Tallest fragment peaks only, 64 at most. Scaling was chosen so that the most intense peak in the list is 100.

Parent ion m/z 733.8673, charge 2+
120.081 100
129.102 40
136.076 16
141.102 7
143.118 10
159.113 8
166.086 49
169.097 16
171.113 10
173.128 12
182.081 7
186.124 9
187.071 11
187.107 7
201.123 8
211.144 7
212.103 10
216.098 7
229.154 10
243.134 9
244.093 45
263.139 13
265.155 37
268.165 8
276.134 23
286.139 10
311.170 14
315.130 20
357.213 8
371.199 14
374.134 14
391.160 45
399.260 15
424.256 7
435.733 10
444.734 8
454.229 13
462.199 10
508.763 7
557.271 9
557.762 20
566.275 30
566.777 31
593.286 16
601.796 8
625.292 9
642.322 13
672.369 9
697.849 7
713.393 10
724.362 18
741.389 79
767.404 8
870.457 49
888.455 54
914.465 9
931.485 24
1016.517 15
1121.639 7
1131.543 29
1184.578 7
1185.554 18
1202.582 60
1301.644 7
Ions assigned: 166.09 = y1 +F, 265.16 = y2 +V, 357.21 = b3 +KDL, 642.32 = b6 +NGN, 741.39 = b7 +V, 371.20 = b7^2, 888.46 = b8 +F, 444.73 = b8^2, 1016.52 = b9 +Q, 508.76 = b9^2, 1131.54 = b10 +D, 566.28 = b10^2, 1202.58 = b11 +A, 601.80 = b11^2, 1301.64 = b12 +V, 454.23 = b4-NH3, 625.29 = b6-NH3, 724.36 = b7-NH3, 557.27 = b10-H2O^2, 557.76 = b10-NH3^2, 1184.58 = b11-H2O, 1185.55 = b11-NH3, 593.29 = b11-NH3^2, 713.39 = a7, 143.12 = internal-AV-CO, 171.11 = internal-AV, 187.07 = internal-DA, 216.10 = internal-QD-CO, 244.09 = internal-QD, 276.13 = internal-FQ, 286.14 = internal-DAV, 315.13 = internal-QDA, 391.16 = internal-FQD, 462.20 = internal-FQDA, 120.08 = F immonium, 566.78 = b10^2+i
Putative peptide: KDLNGNVFQDAVF
Confidence: high
Theoretical neutral mass: 1465.7201 Da
Precursor mass error: -0.1 ppm
Matched intensity: 70%
Backbone bonds with an ion: 8 of 12
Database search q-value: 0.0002
Organism: Homo sapiens
Measured neutral mass: 1465.720 Da
Order not shown by the fragments: K1-L3, N4-N6

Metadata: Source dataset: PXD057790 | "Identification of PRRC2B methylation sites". Sampled organism(s): Homo sapiens. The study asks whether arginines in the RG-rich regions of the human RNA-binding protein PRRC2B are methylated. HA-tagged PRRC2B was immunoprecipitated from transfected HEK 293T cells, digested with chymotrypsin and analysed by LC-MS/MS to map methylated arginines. Anti-HA immunoprecipitation from HEK 293T cells; S-trap digestion with chymotrypsin, reduction and alkylation, Oasis HLB cleanup; nanoAcquity nanoLC on Q Exactive Plus, DDA Top10; Proteome Discoverer search for arginine methylation. Experimental condition: strain: HEK 293T; extract: chymotrypsin digest. The sample was digested using chymotrypsin. The method of fragmentation was HCD.